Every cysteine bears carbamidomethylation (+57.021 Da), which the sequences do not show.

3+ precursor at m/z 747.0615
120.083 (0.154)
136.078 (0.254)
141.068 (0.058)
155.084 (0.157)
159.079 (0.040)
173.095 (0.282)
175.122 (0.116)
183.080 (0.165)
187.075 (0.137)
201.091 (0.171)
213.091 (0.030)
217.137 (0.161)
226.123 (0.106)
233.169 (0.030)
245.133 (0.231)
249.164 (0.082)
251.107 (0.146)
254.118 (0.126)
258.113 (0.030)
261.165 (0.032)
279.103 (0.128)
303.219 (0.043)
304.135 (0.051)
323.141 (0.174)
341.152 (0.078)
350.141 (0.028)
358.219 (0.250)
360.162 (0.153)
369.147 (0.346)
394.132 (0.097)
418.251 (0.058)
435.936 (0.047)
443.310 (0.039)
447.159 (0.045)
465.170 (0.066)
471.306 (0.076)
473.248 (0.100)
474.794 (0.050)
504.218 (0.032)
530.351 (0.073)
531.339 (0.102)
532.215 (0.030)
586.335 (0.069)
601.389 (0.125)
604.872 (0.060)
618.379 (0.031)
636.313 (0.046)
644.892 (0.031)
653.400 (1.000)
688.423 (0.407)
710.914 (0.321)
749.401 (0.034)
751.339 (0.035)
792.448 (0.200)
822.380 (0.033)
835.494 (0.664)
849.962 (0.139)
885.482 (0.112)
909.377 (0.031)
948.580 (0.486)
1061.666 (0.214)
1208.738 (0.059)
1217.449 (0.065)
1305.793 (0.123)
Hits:
- LREAADYDPFLLFSANLKR (99%)
Theoretical neutral mass: 2238.1797 Da
Precursor mass error: -7.6 ppm
Share of listed intensity explained: 82%
Backbone bonds with an ion: 14 of 18
Source protein: Corticotropin-releasing factor-binding protein (CRHBP, P24387)
Organism: Homo sapiens
Neutral mass: 2238.163 Da
Residues whose order the peaks leave open: L1-A4, N16-L17
Fragment assignments: y11(2+) 653.400, y7 835.494, y8 948.580, y6 688.423, y12(2+) 710.914, internal-EA-CO 173.095, imm. Y 136.078, internal-PFL 358.219, internal-PF 245.133, y9 1061.666, y13(2+) 792.448, internal-EA 201.091, internal-EA-H2O 183.080, internal-PF-CO 217.137, imm. F 120.083, internal-DPF 360.162, internal-DY-CO 251.107, y14(2+) 849.962, internal-AD 187.075, internal-DY 279.103, y5 601.389, y11 1305.793, y1 175.122, y15(2+) 885.482, y9(2+) 531.339, internal-DPFL 473.248, internal-DYD 394.132, internal-PFLL 471.306, y4 530.351, internal-ADYD 465.170, y10(2+) 604.872, y10 1208.738, y7(2+) 418.251, internal-SA-H2O 141.068, y8(2+) 474.794, y2 303.219, internal-SA 159.079, internal-FL 261.165, internal-PFLLF 618.379, y11-NH3(2+) 644.892, internal-FL-CO 233.169, internal-DP 213.091, internal-AAD 258.113, internal-ADY 350.141

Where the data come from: Organism(s): Homo sapiens. MS2 fragmentation method: HCD.